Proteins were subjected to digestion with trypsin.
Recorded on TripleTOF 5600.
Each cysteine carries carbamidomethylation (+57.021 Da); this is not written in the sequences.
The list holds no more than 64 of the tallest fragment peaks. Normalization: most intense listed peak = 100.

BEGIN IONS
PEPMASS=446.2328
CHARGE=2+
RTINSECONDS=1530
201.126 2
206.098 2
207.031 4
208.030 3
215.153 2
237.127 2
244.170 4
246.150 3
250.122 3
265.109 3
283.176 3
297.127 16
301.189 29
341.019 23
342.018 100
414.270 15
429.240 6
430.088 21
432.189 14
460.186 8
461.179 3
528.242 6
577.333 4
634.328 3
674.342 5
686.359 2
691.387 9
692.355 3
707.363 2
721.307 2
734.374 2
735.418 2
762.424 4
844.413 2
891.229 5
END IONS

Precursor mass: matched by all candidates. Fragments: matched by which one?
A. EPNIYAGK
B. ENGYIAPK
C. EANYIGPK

The peptide is EANYIGPK (C). In terms of matched b and y ions, the counts are 1 for A, 2 for B and 6 for C.

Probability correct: 0.99
Matched peaks: 244.170 is y2; 297.127 is b3-H2O; 301.189 is y3; 414.270 is y4; 460.186 is b4-H2O; 461.179 is b4-NH3; 577.333 is y5; 674.342 is y6-NH3; 691.387 is y6; 762.424 is y7